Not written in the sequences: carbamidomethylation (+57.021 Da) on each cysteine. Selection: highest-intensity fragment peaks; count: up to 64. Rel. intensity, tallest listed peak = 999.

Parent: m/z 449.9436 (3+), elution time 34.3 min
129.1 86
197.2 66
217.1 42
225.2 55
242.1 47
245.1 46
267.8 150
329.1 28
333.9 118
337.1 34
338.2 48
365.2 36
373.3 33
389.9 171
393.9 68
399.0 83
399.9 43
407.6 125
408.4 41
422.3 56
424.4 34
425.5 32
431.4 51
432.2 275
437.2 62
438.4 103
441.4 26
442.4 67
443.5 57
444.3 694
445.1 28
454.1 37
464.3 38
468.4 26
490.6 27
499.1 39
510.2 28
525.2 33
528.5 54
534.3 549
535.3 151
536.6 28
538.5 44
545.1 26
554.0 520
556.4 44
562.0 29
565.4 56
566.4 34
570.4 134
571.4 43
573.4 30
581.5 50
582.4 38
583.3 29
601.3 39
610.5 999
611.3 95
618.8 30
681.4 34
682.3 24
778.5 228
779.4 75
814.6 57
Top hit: KLSLKPFPVYR, almost certain, 99%
Modifications: none
Molecular formula: C66H106N16O14
Calculated monoisotopic mass: 1346.8074 Da
Bond coverage: 8 of 10
Fragment assignments: 225.2 b2-NH3, 242.1 b2, 267.8 y4++, 338.2 y2, 389.9 y6++, 399.0 b7-H2O++, 407.6 y10+++ or b7++, 437.2 y3, 442.4 b4, 444.3 parent-H2O+++, 534.3 y4, 535.3 y4 M+1, 554.0 y9++, 570.4 b5, 571.4 b5 M+1, 610.5 y10++, 681.4 y5, 778.5 y6, 779.4 y6 M+1, 814.6 b7

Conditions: Species of origin: Cutibacterium granulosum DSM 20700. The digesting enzyme was trypsin. Run on Orbitrap Fusion Lumos, fragmented with CID. The fragment scans are low resolution (about ±0.5 m/z).